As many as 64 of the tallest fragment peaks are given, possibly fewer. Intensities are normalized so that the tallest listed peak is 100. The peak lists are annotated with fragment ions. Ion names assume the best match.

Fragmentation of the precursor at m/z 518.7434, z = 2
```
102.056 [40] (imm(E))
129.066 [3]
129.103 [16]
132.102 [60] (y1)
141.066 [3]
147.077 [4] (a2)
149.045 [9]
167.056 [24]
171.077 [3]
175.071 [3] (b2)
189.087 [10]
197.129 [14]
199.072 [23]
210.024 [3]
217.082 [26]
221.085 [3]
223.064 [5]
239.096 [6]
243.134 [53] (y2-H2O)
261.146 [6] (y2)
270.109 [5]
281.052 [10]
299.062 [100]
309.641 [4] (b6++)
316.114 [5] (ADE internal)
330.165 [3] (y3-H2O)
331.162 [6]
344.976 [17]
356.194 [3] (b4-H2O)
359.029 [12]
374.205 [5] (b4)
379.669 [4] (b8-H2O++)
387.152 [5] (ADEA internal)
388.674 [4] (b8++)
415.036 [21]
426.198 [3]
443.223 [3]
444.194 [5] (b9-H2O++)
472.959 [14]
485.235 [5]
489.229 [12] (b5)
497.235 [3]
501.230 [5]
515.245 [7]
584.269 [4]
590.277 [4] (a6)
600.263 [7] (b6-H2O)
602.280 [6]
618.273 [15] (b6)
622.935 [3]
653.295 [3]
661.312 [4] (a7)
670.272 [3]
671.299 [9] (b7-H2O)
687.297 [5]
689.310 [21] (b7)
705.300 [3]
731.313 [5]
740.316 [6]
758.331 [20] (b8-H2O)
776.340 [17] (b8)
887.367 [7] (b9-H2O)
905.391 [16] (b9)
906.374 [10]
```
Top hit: SSKADEASEL 99%
Chemical formula: C41H69N11O20 | Calculated monoisotopic mass: 1035.4720 Da | Bonds covered: 7 of 9 | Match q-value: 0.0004 | Protein match: Fatty acid synthase (FASN, P49327)

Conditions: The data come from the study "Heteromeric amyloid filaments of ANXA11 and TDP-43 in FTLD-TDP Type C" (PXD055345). Source organism: Homo sapiens. Experimental condition: material: prefrontal cortex, sarkosyl-insoluble filament extract; clinical group: FTLD-TDP type C; extract: sarkosyl-insoluble, chymotrypsin digest; fraction: 5. The protease here was chymotrypsin. Instrument and fragmentation method: Q Exactive Plus, HCD.